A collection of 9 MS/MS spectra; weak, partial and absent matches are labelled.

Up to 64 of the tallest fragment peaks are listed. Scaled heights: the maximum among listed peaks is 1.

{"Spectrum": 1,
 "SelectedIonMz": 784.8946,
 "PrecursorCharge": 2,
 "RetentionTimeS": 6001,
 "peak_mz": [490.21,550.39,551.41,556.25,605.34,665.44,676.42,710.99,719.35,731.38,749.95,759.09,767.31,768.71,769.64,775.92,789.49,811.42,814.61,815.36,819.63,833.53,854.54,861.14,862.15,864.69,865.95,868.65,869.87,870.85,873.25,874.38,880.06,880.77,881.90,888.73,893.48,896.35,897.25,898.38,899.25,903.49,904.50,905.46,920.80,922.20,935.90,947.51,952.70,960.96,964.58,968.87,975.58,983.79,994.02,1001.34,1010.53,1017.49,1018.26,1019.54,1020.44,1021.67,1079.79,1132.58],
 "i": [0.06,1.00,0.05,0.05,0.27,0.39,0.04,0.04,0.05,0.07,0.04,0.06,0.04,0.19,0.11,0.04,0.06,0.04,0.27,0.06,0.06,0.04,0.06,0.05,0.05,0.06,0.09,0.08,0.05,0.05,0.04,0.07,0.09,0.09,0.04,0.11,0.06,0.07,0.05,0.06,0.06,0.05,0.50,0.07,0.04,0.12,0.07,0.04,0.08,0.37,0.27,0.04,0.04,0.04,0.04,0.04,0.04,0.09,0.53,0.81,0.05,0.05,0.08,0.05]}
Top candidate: [TMT6plex]-MEDALDN[Deamidated]YVIR
Estimated confidence: 98%
Other contenders: -
Molecular formula: C65[13C]4H110N15[15N]O23S
Protein: Propionyl-CoA carboxylase alpha chain, mitochondrial (Pcca, Q91ZA3)
Residues: 462-472
Matched peaks: 550.39 (y4) | 551.41 (y4 M+1) | 605.34 (b3) | 665.44 (y5) | 676.42 (b4) | 789.49 (b5) | 893.48 (y7) | 904.50 (b6) | 905.46 (b6 M+1) | 947.51 (y8-NH3) | 964.58 (y8) | 1019.54 (b7) | 1020.44 (b7 M+1)

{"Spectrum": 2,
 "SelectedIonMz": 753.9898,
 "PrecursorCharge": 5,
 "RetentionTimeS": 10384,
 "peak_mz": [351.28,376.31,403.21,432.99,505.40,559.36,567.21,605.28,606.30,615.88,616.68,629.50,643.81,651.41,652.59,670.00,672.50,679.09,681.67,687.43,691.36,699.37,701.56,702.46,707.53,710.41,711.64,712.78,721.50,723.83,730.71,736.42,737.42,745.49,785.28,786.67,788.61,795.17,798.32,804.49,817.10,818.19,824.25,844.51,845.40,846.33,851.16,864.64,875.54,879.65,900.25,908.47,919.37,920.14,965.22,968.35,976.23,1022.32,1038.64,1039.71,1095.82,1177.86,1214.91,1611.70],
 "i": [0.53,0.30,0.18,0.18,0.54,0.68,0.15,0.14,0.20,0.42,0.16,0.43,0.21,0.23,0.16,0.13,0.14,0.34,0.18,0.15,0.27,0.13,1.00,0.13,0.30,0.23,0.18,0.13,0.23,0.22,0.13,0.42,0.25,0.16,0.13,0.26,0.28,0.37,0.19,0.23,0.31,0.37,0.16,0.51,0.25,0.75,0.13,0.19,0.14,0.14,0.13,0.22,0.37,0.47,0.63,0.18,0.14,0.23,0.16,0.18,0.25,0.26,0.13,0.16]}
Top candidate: [TMT6plex]-AFAGDIANQLATDAVQIFGGYGFNTEYPVEK[TMT6plex] picked at isotope +1
Estimated confidence: 75%
Other contenders: [TMT6plex]-AFAGDIANQLATDAVQIFGGYGFN[Deamidated]TEYPVEK[TMT6plex] [10%]
The 1 Da shift has two readings: isotope or deamidation.
Protein: Medium-chain specific acyl-CoA dehydrogenase, mitochondrial (Acadm, P45952)
Residues: 359-389
Matched peaks under the best match: 351.28 (y4^2) | 376.31 (y1) | 432.99 (y5^2) | 505.40 (y2) | 615.88 (b10^2) | 691.36 (b5) | 701.56 (y4) | 702.46 (y4 M+1) | 788.61 (y11^2) | 795.17 (b14^2) | 804.49 (b6) | 817.10 (y12^2) | 844.51 (b15^2) | 864.64 (y5) | 875.54 (b7) | 908.47 (b16^2) | 919.37 (y14^2) | 965.22 (b17^2) | 1038.64 (b18^2) | 1039.71 (y16^2) | 1095.82 (b20^2)

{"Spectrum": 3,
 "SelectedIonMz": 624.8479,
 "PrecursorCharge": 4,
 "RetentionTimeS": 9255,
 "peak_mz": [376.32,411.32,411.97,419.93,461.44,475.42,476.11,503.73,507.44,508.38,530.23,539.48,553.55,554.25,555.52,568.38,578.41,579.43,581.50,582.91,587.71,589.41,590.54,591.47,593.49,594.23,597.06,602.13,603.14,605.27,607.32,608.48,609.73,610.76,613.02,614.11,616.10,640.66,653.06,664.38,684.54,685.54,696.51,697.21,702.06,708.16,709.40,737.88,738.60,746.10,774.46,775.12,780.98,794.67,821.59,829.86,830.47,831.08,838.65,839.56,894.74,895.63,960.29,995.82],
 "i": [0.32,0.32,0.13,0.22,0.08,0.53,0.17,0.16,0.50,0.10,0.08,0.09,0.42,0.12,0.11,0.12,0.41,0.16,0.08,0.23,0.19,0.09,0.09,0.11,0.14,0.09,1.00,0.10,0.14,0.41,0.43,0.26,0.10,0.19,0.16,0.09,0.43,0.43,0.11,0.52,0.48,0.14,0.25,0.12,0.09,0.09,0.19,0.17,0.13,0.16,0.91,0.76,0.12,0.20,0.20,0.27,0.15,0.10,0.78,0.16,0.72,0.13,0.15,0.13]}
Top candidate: no peptide assigned

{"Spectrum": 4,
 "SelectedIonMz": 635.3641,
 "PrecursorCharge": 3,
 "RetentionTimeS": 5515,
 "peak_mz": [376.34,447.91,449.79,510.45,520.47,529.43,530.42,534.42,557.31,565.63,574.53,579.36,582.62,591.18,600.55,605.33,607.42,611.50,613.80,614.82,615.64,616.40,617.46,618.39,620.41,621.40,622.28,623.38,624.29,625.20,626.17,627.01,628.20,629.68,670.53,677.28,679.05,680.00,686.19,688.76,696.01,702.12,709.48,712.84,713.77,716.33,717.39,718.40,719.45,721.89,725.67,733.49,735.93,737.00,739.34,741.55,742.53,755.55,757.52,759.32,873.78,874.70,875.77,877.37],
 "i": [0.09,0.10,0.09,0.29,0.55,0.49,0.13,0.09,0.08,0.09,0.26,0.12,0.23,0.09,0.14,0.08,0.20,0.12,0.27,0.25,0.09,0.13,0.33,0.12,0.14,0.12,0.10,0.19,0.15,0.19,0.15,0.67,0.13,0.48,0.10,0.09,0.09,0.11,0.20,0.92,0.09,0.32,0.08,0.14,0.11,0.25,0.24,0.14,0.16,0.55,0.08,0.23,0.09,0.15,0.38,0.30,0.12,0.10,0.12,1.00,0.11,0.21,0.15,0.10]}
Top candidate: unknown

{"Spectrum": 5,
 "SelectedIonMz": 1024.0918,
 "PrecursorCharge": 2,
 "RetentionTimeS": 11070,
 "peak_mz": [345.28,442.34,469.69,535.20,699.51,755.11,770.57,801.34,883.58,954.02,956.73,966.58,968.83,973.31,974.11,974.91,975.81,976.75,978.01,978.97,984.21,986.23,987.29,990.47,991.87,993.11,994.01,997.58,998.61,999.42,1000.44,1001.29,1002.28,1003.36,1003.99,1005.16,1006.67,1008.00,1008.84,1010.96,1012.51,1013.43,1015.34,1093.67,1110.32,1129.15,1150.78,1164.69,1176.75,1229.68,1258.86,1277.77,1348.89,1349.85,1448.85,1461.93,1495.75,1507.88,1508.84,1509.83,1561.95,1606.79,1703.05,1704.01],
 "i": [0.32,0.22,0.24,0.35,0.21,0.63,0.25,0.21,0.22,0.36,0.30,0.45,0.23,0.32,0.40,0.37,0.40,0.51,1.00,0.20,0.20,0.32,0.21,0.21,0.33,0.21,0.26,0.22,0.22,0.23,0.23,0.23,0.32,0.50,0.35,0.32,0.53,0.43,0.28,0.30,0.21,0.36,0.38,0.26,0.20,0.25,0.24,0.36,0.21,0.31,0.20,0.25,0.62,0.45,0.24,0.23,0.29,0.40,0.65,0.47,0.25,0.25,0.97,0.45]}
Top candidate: [TMT6plex]-N[Deamidated]QLLAIASSVFVASQLR
Estimated confidence: 65%
Other contenders: [TMT6plex]-NQ[Deamidated]LLAIASSVFVASQLR [10%]
The site of the modification is ambiguous.
Matched peaks under the best match: 345.28 (b1) | 699.51 (b4) | 770.57 (b5) | 883.58 (b6) | 1006.67 (y9) | 1015.34 (p-H2O^2) | 1093.67 (y10) | 1164.69 (y11) | 1277.77 (y12) | 1348.89 (y13) | 1349.85 (y13 M+1) | 1461.93 (y14) | 1703.05 (y16) | 1704.01 (y16 M+1)

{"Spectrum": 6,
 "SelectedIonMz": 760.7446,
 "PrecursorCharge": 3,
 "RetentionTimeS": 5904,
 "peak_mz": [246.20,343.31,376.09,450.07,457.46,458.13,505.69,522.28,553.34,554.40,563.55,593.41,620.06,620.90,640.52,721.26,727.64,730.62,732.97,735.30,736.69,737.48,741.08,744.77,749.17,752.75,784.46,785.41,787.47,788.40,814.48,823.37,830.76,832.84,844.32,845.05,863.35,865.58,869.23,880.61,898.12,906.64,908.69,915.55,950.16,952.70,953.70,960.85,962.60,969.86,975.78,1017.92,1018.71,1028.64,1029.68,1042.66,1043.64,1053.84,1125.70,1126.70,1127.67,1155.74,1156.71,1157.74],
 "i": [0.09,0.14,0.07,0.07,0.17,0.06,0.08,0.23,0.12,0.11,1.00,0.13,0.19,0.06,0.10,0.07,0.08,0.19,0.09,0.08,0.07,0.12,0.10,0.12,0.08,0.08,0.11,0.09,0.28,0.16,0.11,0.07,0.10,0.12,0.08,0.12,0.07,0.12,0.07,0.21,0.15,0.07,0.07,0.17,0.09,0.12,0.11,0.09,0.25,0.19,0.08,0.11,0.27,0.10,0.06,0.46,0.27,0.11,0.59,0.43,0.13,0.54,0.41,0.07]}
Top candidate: none found

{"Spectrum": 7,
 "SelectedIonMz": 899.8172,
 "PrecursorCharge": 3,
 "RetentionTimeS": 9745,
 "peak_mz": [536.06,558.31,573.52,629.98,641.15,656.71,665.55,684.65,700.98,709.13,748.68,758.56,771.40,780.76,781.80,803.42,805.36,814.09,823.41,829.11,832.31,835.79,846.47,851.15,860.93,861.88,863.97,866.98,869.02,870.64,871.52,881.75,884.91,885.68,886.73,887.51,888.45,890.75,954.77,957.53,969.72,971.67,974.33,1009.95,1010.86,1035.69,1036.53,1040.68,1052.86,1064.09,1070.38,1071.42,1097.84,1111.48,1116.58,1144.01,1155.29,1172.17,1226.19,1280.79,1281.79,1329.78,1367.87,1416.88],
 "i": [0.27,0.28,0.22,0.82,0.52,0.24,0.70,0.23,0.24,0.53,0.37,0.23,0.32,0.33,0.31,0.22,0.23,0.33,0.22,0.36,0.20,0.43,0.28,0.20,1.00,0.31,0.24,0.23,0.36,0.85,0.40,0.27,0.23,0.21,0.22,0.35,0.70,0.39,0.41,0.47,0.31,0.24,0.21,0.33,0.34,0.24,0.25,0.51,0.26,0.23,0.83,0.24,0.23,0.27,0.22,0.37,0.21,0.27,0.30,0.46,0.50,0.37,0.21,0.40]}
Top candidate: [TMT6plex]-LNVTSTWNLASPLLSVNVDGTQ[Ammonia-loss]R
Estimated confidence: 20%
Other contenders: [TMT6plex]-LNVTSTWNLASPLLSVN[Ammonia-loss]VDGTQR [5%]
The site of the modification is ambiguous.
Matched peaks under the best match: 709.13 (b11^2) | 748.68 (b12-H2O^2) | 814.09 (b13^2) | 870.64 (b14^2) | 954.77 (b16-H2O^2) | 1070.38 (b18^2) | 1281.79 (y12) | 1329.78 (b10) | 1416.88 (b11)

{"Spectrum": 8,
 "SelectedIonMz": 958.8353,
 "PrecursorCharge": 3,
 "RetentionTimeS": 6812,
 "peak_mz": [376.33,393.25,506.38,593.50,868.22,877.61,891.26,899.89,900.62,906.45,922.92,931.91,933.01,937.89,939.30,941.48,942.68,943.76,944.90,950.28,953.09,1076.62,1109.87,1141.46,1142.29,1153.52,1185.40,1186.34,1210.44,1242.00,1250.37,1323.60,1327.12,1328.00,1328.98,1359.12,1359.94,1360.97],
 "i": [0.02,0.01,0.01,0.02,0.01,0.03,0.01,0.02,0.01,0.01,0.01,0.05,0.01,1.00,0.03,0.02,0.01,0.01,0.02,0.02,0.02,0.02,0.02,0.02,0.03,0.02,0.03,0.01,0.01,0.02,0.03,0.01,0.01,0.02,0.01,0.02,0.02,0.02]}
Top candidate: no confident match

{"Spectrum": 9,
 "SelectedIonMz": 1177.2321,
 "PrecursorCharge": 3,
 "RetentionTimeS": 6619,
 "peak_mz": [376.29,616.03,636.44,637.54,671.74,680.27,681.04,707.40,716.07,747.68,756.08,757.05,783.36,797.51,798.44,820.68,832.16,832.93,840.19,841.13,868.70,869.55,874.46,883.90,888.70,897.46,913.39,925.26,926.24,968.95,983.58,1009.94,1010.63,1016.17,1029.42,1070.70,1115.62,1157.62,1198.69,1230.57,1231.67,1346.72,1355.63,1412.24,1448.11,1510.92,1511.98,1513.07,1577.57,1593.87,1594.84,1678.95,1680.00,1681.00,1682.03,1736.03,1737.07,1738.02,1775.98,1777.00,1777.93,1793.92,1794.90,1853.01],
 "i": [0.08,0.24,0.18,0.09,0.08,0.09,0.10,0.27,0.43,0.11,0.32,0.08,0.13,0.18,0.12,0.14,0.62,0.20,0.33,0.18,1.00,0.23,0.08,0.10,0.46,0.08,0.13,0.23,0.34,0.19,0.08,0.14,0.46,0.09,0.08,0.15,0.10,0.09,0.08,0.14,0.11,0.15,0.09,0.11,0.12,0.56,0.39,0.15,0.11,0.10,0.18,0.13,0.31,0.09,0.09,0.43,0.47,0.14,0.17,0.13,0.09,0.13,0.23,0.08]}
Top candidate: [TMT6plex]-NSMHVDMADEAYSIGPAPSQ[Deamidated]QSYLAMEK[TMT6plex]
Estimated confidence: 40%
Other contenders: [TMT6plex]-NSMHVDMADEAYSIGPAPSQQSYLAMEK[TMT6plex] picked at isotope +1 [30%]; [TMT6plex]-NSMHVDMADEAYSIGPAPSQQ[Deamidated]SYLAMEK[TMT6plex] [5%]
Matched peaks under the best match: 376.29 (y1) | 616.03 (b9^2) | 636.44 (y3) | 637.54 (y3 M+1) | 707.40 (y4) | 716.07 (b11^2) | 797.51 (b12^2) | 820.68 (y5) | 868.70 (y14^2) | 888.70 (b14-H2O^2) | 897.46 (b14^2) | 913.39 (b6) | 926.24 (b15^2) | 968.95 (y16^2) | 983.58 (y6) | 1009.94 (b17^2) | 1070.70 (y7) | 1115.62 (b8) | 1157.62 (b20-H2O^2) | 1198.69 (y8) | 1230.57 (b9) | 1231.67 (b9 M+1) | 1346.72 (b23-H2O^2) | 1355.63 (b23^2) | 1412.24 (b24^2) | 1448.11 (b25^2) | 1593.87 (b12 or y27^2) | 1680.00 (y13) | 1775.98 (b14-H2O) | 1777.00 (b14-H2O M+1) | 1793.92 (b14)

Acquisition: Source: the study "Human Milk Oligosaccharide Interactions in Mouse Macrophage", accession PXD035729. Sample source (organism): Mus musculus. Experimental condition: strain: RAW 264.7; material: macrophage cells; extract: streptavidin enrichment of probe-crosslinked proteins. Proteins were cut into peptides with trypsin. Fragmentation: CID. Fragments were measured at unit resolution, so match them within 0.5 m/z.